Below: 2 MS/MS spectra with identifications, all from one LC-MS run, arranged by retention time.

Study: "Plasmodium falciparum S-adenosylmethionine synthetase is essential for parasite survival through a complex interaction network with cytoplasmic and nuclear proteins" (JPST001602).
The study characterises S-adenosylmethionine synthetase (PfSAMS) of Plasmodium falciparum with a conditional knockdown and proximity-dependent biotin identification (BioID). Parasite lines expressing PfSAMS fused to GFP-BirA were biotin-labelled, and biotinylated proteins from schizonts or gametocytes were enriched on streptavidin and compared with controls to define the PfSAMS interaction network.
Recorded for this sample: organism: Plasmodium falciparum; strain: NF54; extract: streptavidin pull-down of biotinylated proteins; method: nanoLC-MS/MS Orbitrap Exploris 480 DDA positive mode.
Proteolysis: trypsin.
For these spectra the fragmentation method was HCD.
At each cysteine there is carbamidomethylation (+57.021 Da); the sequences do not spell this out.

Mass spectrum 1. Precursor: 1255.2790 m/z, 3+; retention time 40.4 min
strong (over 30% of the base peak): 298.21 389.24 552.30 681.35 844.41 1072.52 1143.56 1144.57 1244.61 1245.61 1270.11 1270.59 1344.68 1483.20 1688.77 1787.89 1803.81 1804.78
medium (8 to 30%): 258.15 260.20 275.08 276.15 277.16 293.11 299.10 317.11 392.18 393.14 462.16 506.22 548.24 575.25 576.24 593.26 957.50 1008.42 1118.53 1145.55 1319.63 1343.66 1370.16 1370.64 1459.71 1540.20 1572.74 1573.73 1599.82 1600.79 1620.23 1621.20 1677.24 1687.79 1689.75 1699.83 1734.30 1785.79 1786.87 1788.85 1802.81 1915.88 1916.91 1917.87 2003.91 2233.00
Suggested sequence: AILINCNPETVSTDYDESDRLYFDEITTEVIK (prob. 90%)
Error: +8.8 ppm; Matched intensity: 19%
Identified fragments:
260.20,y2
1118.53,y18++
1270.11,y21++
1319.63,y22++
1370.16,y23++
1483.20,y25++
1540.20,y26++
1620.23,y27++
1677.24,y28++
298.21,b3
1917.87,b17-H2O
Probably co-isolated: IYDNSLDDNDVTADIYEYLEK [z=2] - y2 276.15, b2 277.16, y3 389.24, b3 392.18, y4 552.30, b5 593.26, y6 844.41, y7 957.50, y8 1072.52, y9 1143.56, y10 1244.61, y13 1572.74, y16 1915.88

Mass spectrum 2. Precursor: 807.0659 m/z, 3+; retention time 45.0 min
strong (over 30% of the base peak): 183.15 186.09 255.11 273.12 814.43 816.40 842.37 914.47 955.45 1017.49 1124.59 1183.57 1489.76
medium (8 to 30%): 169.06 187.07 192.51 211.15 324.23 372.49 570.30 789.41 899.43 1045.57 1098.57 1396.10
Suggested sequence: ANSIPDNALDHMLNVPFFFEK (prob. 90%)
Error: +3.3 ppm; Matched intensity: 37%
Identified fragments:
570.30,y4
814.43,y6
1017.49,y17++
186.09,b2
273.12,b3
169.06,b2-NH3
255.11,b3-H2O